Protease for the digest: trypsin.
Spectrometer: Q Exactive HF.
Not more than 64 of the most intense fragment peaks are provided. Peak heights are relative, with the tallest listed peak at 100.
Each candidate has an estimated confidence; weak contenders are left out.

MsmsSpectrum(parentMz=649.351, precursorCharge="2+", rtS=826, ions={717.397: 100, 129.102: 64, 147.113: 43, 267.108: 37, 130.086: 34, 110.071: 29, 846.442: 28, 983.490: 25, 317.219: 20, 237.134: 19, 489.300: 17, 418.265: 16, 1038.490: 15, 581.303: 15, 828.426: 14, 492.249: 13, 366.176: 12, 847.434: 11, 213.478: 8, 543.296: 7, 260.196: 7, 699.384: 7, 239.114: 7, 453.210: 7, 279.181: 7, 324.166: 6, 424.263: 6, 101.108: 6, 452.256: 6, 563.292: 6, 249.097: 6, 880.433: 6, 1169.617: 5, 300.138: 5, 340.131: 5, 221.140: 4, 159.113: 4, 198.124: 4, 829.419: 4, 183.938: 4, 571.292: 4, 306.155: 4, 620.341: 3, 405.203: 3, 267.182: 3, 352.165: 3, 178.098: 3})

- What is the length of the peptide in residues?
  Residues: 12.

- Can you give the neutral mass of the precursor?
  Take the m/z, subtract 1.00728, multiply what remains by 2, and you get 1296.687 Da.

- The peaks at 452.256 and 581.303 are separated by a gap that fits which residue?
  Taking the difference yields 129.047, in agreement with glutamate (E), residue mass 129.043.

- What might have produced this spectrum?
  KSVHEPMATGLK - 0.99

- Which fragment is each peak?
  101.11	a1
110.07	imm(H)
129.10	y1-18
130.09	y1-17
147.11	y1
198.12	b2-18
237.13	internal VH
239.11	internal HE-28
249.10	internal HE-18
260.20	y2
267.11	internal HE
300.14	internal PMA
306.16	internal SVH-18
317.22	y3
324.17	internal SVH
366.18	internal VHE
405.20	b7^2+
418.27	y4
424.26	a4
452.26	b4
453.21	internal SVHE
489.30	y5
492.25	y9^2+
563.29	b5-18
571.29	internal PMATGL
581.30	b5
620.34	y6
699.38	y7-18
717.40	y7
828.43	y8-18
829.42	y8-17
846.44	y8
880.43	b8
983.49	y9
1038.49	b10
1169.62	y11

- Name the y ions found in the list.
  y1, y2, y3, y4, y5, y6, y7, y8, y9 and y11.

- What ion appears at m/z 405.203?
  m/z 405.203 is identified as b7^2+, representing the first 7 residues (KSVHEPM), charge 2+.

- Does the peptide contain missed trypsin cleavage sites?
  1: after K1.

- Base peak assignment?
  The peak at m/z 717.397 comes from y7, that is, the last 7 residues (PMATGLK), charge 1+.